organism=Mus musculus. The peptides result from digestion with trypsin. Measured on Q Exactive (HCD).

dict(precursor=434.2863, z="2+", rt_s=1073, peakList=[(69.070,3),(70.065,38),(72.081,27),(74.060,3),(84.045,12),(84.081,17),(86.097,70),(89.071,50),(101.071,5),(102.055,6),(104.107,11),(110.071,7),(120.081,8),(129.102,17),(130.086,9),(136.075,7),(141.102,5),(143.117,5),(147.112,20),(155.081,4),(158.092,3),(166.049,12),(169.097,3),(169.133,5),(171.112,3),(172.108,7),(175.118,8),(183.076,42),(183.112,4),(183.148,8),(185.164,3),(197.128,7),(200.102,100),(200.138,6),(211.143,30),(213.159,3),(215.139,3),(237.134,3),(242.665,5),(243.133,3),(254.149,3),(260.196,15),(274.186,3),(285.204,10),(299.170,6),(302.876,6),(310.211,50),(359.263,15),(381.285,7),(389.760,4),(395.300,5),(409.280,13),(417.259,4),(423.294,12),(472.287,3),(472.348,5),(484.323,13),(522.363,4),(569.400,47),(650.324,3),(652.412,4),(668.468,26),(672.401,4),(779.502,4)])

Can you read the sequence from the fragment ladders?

A neutral mass of 866.558 Da follows from the precursor at m/z 434.2863 with charge 2+.

y ions: C-terminus first, starting mass water plus a proton (19.018):
y1 147.112: +128.094 = K
y2 260.196: +113.084 = L/I
y3 359.263: +99.067 = V
y4 472.348: +113.085 = L/I
y5 569.400: +97.052 = P
y6 668.468: +99.068 = V
Between the last y ion and the whole peptide (MH+): 199.10 = possibly A + Q

b series, reading in from the N-terminus, initial value a proton (1.007):
b2 200.102: +199.095 = possibly A + Q
b3 299.170: +99.068 = V

Sequence with mass gaps: <199.095>VPLVLK. Any L could be I.

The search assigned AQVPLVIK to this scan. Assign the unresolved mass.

199.095 = AQ (calculated 199.096)
Total: 866.559 Da calculated, 866.558 Da from the precursor.

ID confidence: 0.99
Interpreted peaks: b2 200.102; imm(L/I) 86.097; internal VPL 310.211; y5 569.400; b2-NH3 183.076; imm(P) 70.065; internal PL 211.143; imm(V) 72.081; y6 668.468; y1 147.112; y1-H2O 129.102; imm(K-NH3) 84.081; y2 260.196; y3 359.263; internal VPLV 409.280; imm(Q-NH3) 84.045; internal PLVI 423.294; y5++ 285.204; y1-NH3 130.086; internal PL-CO 183.148; a2 172.108; internal VP 197.128; b3 299.170; internal VP-CO 169.133; imm(Q) 101.071; y4 472.348; y7-NH3 779.502; internal LV 213.159; internal LV-CO 185.164